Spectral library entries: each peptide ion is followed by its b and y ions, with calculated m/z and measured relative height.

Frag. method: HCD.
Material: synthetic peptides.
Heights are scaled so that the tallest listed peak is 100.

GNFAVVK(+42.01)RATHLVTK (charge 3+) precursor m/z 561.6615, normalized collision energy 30
147.1128; 3% "y1"
172.0717; 26% "b2"
248.1605; 11% "y2"
319.1401; 13% "b3"
347.2289; 5% "y3"
390.1772; 4% "b4"
460.3130; 4% "y4"
463.2825; 3% "y8²⁺"
489.2456; 1% "b5"
548.3353; 10% "y9²⁺"
597.3719; 2% "y5"
597.8695; 51% "y10²⁺"
647.4037; 100% "y11²⁺"
668.8779; 1% "b12²⁺"
682.9222; 95% "y12²⁺"
698.4196; 1% "y6"
756.4565; 61% "y13²⁺"
769.4567; 1% "y7"

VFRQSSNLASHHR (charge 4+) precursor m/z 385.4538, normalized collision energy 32
156.5926; 2% "y2²⁺"
175.1190; 40% "y1"
225.1220; 23% "y3²⁺"
268.6380; 19% "y4²⁺"
304.1566; 14% "y5²⁺"
312.1779; 39% "y2"
360.6986; 9% "y6²⁺"
417.7201; 6% "y7²⁺"
431.5571; 4% "y11³⁺"
449.2368; 31% "y3"
461.2361; 2% "y8²⁺"
480.5799; 15% "y12³⁺"
531.3038; 2% "b4"
536.2688; 100% "y4"
607.3059; 87% "y5"
705.3679; 3% "b6"
819.4108; 5% "b7"
834.4329; 8% "y7"

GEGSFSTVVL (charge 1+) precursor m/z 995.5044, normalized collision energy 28
187.0713; 14% "b2"
231.1703; 39% "y2"
244.0928; 20% "b3"
331.1248; 14% "b4"
478.1932; 68% "b5"
565.2253; 48% "b6"
666.2729; 30% "b7"
765.3414; 100% "b8"
864.4098; 84% "b9"

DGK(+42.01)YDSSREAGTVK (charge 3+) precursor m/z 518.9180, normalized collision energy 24
147.1128; 1% "y1"
173.0557; 2% "b2"
343.1612; 20% "b3"
467.7513; 7% "y9²⁺"
525.2647; 20% "y10²⁺"
606.7964; 100% "y11²⁺"
691.8492; 10% "y12²⁺"
720.3599; 2% "y13²⁺"

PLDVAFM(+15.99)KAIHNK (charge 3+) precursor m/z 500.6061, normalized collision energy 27
147.1128; 7% "y1"
211.1441; 20% "b2"
261.1557; 12% "y2"
291.6715; 1% "y5²⁺"
326.1711; 13% "b3"
355.7190; 2% "y6²⁺"
398.2146; 10% "y3"
425.2395; 6% "b4"
429.2367; 4% "y7²⁺"
495.2599; 19% "b9²⁺"
496.2766; 8% "b5"
502.7709; 9% "y8²⁺"
511.2987; 7% "y4"
538.2895; 14% "y9²⁺"
582.3358; 15% "y5"
587.8237; 17% "y10²⁺"
620.3314; 15% "b11²⁺"
643.3450; 7% "b6"
645.3372; 100% "y11²⁺"
701.8792; 59% "y12²⁺"
710.4308; 9% "y6"
790.3804; 2% "b7"
857.4662; 3% "y7"
1004.5346; 2% "y8"
1075.5717; 2% "y9"
1102.5966; 1% "b10"

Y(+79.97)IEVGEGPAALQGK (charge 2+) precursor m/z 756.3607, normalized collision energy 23
147.1128; 4% "y1"
204.1343; 14% "y2"
332.1928; 13% "y3"
357.1210; 40% "b2"
445.2769; 13% "y4"
486.1636; 40% "b3"
516.3140; 4% "y5"
578.3038; 14% "y12²⁺"
585.2320; 22% "b4"
642.2535; 4% "b5"
684.4039; 15% "y7"
741.4254; 39% "y8"
771.2961; 7% "b6"
828.3175; 4% "b7"
870.4680; 12% "y9"
927.4894; 100% "y10"
1026.5579; 39% "y11"
1067.4445; 7% "b10"
1155.6005; 18% "y12"
1180.5286; 7% "b11"
1308.5872; 4% "b12"

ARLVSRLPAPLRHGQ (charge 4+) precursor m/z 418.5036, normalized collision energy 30
147.0764; 15% "y1"
204.0979; 2% "y2"
228.1455; 3% "b2"
292.4997; 2% "y8³⁺"
341.1568; 5% "y3"
341.2296; 3% "b3"
342.2192; 33% "b6²⁺"
354.2010; 18% "y6²⁺"
398.7612; 62% "b7²⁺"
440.2980; 4% "b4"
444.2859; 36% "b12³⁺"
447.2876; 2% "b8²⁺"
482.8062; 100% "b9²⁺"
489.9722; 30% "b13³⁺"
497.2579; 12% "y4"
508.9793; 71% "b14³⁺"
587.8746; 5% "b11²⁺"
610.3420; 13% "y5"
665.9251; 11% "b12²⁺"
707.3947; 17% "y6"
778.4318; 2% "y7"

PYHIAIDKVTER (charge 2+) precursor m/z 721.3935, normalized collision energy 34
175.1190; 20% "y1"
261.1234; 3% "b2"
398.1823; 63% "b3"
405.2092; 5% "y3"
466.2640; 2% "y8²⁺"
504.2776; 5% "y4"
511.2664; 10% "b4"
522.8060; 4% "y9²⁺"
582.3035; 10% "b5"
591.3355; 52% "y10²⁺"
632.3726; 39% "y5"
672.8671; 11% "y11²⁺"
695.3875; 3% "b6"
747.3995; 21% "y6"
810.4145; 2% "b7"
860.4836; 24% "y7"
931.5208; 100% "y8"
1044.6047; 53% "y9"
1181.6637; 11% "y10"
1344.7271; 2% "y11"

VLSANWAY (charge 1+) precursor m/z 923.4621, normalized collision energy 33
182.0812; 10% "y1"
213.1598; 100% "b2"
253.1183; 12% "y2"
300.1918; 71% "b3"
371.2289; 22% "b4"
439.1976; 24% "y3"
485.2718; 72% "b5"
671.3511; 76% "b6"
742.3882; 21% "b7"

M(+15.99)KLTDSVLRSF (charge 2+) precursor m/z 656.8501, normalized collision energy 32
276.1376; 37% "b2"
389.2217; 29% "b3"
409.2194; 7% "y3"
490.2694; 4% "b4"
522.3035; 13% "y4"
583.3324; 8% "y10²⁺"
605.2963; 3% "b5"
621.3719; 6% "y5"
708.4039; 35% "y6"
823.4308; 26% "y7"
924.4785; 100% "y8"
1037.5626; 79% "y9"
1165.6576; 5% "y10"